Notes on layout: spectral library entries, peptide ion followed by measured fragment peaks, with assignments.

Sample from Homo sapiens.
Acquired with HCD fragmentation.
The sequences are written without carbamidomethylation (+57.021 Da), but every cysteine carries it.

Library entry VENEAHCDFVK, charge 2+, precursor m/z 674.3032
102.055 18 E immonium
110.071 23 H immonium
120.081 45 F immonium
129.102 64 y(1)-H2O
130.086 53 y(1)-NH3
136.075 19
147.112 100 y(1)
175.118 7
201.123 68 a(2)
216.098 4 int(EN-CO)
219.150 5
226.082 16 int(EN-H2O)
229.118 72 b(2)
234.143 5
244.092 28 int(EN)
246.180 24 y(2)
249.121 6
276.155 4
313.186 8
315.128 15 int(NEA)
343.160 17 b(3)
393.248 29 y(3)
405.692 18
413.124 6 int(HCD)
438.703 7 y(7)²⁺
472.199 7 b(4)
494.218 5 y(8)-H2O²⁺
508.278 5 y(4)
537.718 7
542.730 5
543.238 5 b(5)
551.735 6 y(9)-NH3²⁺
560.252 50 y(9)²⁺
589.280 7
615.759 17 y(10)-H2O²⁺
616.264 25 y(10)-NH3²⁺
624.766 33 y(10)²⁺
630.245 7
630.750 14
656.787 8
657.329 5
658.338 5
659.261 5
663.312 6
665.297 7 parent-H2O²⁺
665.803 7 parent-H2O²⁺ M+1
666.294 17
668.307 35 y(5)
680.294 6 b(6)
805.365 49 y(6)
810.372 6
856.296 5
876.403 40 y(7)
877.395 21
896.430 13
937.361 17
955.350 24 b(8)
973.380 5
1005.430 7 y(8)
1102.427 34 b(9)
1119.484 30 y(9)
1201.487 21 b(10)
1202.511 11
1203.496 5
Chance of being right: 0.99

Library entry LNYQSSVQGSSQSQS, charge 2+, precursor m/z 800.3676
136.076 13 Y immonium
181.061 8
198.088 17
199.072 14
211.108 9 b(2)-NH3
216.098 100 y(2)-H2O
217.082 23 y(2)-NH3
228.134 67 b(2)
234.109 26 y(2)
278.113 8 int(NY)
285.119 8
292.129 21 int(YQ)
303.130 24 y(3)-H2O
304.113 13 y(3)-NH3
321.140 29 y(3)
342.141 10
360.152 12 int(QGSS)
379.162 8 int(YQS)
391.199 24 b(3)
406.172 13 int(NYQ)
408.226 10
413.176 7
414.159 8
431.190 11 y(4)-H2O
447.185 11
449.197 9 y(4)
453.173 9
470.201 7
471.183 9
488.209 10
502.234 12 b(4)-NH3
518.224 9 y(5)-H2O
519.263 18 b(4)
522.196 6
536.231 11 y(5)
540.206 8
547.250 6
557.229 13
558.215 12
575.242 15
589.265 9 b(5)-NH3
606.299 9 b(5)
644.266 10
657.295 9
658.291 9
661.298 7
662.275 16 y(7)-H2O
675.311 12 b(6)-H2O
676.303 8 b(6)-NH3
680.287 19 y(7)
685.289 7
693.321 7 b(6)
757.352 19
773.315 8
774.394 13
775.373 18 b(7)-NH3
790.332 12 y(8)-H2O
791.326 8 y(8)-NH3
792.394 10 b(7)
808.341 25 y(8)
903.424 8 b(8)-NH3
907.412 7 y(9)
920.454 9 b(8)
977.466 8 b(9)
Chance of being right: 0.99

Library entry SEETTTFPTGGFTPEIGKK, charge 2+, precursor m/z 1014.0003
103.039 2
120.081 3 F immonium
129.102 10 y(1)-H2O
185.091 10 int(TT-H2O)
186.123 4 int(GK)
189.087 8 a(2)
199.107 2 int(PT)
203.103 2 int(TT)
217.081 18 b(2)
231.096 2 int(ET)
255.460 3
259.093 3 int(EE)
268.129 3
286.140 4
296.124 3
296.850 2
314.137 3
332.158 2
332.227 10 y(3)
346.123 15 b(3)
397.168 4
429.161 12 b(4)-H2O
433.207 2
445.313 5 y(4)
447.172 13 b(4)
494.189 3
512.198 5
525.302 9 int(PEIGK)
530.206 4 b(5)-H2O
548.225 3 b(5)
561.267 3 int(PTGGFT)
569.219 2
576.225 4
577.220 3
578.212 3
594.230 3
595.232 13
613.246 22
616.334 13 y(12)²⁺
631.256 13 b(6)-H2O
649.263 3 b(6)
671.409 38 y(6)
672.404 10
689.874 3 y(13)²⁺
690.349 3
742.292 3
760.311 12
772.451 8 y(7)
778.321 4 b(7)-H2O
787.358 5
868.582 4
900.441 4
976.540 3 y(9)
1033.559 11 y(10)
1085.552 4
1134.614 5 y(11)
1213.639 9 y(12)-H2O
1231.668 100 y(12)
1378.742 24 y(13)
1379.714 9
1479.789 3 y(14)
1480.797 8
1580.808 3 y(15)
2035.669 3
Chance of being right: 0.99

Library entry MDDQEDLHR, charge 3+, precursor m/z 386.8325
84.045 13 E-H2O immonium
84.081 14
86.097 46 L/I immonium
88.040 19 D immonium
101.071 17 Q immonium
102.055 11 E immonium
104.053 100 M immonium
106.049 6
110.071 23 H immonium
112.087 5 R-NH3 immonium
120.081 4
129.102 14
130.086 5
133.061 10
135.101 6
136.075 40
141.066 2
147.112 8
156.592 6 y(2)²⁺
157.133 4
158.092 4 y(1)-NH3
159.076 2
174.058 5
175.118 39 y(1)
185.055 16
201.069 8
203.066 11 int(DD-CO)
213.135 13 y(3)²⁺
219.080 7 a(2)
223.107 6
231.061 13 int(DD)
235.118 4
241.081 3
244.092 10 int(DQ)
247.074 7 b(2)
248.089 6
270.647 3 y(4)²⁺
312.177 35 y(2)
326.163 4 y(5)-H2O²⁺
359.119 4 int(DDQ)
360.198 3
370.830 4
373.131 2 int(DQE)
381.226 8
381.680 8
390.191 15 y(6)-H2O²⁺
390.685 28 y(6)-NH3²⁺
399.196 4 y(6)²⁺
417.198 6
425.260 21 y(3)
439.192 4
456.713 7 y(7)²⁺
505.217 6 y(8)-H2O²⁺
514.225 15 y(8)²⁺
523.263 8 y(4)-NH3
540.288 25 y(4)
590.219 2
610.291 4
641.336 5
651.319 5 y(5)-H2O
661.257 4
669.328 29 y(5)
780.361 7 y(6)-NH3
797.386 8 y(6)
Chance of being right: 0.99